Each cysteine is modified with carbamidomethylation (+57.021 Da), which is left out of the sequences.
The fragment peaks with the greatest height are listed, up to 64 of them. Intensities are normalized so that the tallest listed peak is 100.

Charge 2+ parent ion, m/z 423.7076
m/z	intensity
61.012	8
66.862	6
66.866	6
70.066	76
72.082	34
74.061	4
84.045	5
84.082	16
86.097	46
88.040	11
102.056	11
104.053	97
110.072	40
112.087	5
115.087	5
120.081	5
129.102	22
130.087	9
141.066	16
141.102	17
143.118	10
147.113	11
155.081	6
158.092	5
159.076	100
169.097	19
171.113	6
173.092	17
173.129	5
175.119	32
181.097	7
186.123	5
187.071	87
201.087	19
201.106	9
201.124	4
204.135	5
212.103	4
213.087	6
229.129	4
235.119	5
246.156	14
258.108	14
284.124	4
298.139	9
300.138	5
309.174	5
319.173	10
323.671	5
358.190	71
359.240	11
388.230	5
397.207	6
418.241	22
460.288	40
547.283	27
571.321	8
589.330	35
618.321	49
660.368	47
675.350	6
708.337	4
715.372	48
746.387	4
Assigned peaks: immonium P = 70.066, immonium V = 72.082, immonium E-H2O = 84.045, immonium E = 102.056, immonium M = 104.053, immonium R-NH3 = 112.087, y(1)-NH3 = 158.092, y(1) = 175.119, a(2) = 201.106, internal-PAE = 298.139, b(3) = 300.138, y(3) = 319.173, y(7)++ = 358.190, internal-PAEV = 397.207, y(4) = 418.241, y(5) = 547.283, y(6) = 618.321, y(7) = 715.372
Proposed peptides:
1. MPAEVGSR [very likely]
Modified residues: none
Molecular formula: C34H59N11O12S
Precursor mass error: -7.0 ppm
Taxon: Myxococcus xanthus
Precursor neutral mass: 845.401 Da
Stretches of unproven order: G6-S7
Probable second peptide in the scan: DAAETIAR (2+, m/z 423.72): b(2) = 187.071, y(2) = 246.156, b(3) = 258.108, y(3) = 359.240, y(4) = 460.288, y(5) = 589.330, y(6) = 660.368

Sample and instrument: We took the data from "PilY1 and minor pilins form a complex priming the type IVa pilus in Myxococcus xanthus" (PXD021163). Taxonomy: Myxococcus xanthus DK 1622. Conditions of this sample: strain: DK1622 derivative. Enzyme used for proteolysis: trypsin. The spectra were recorded on Q Exactive.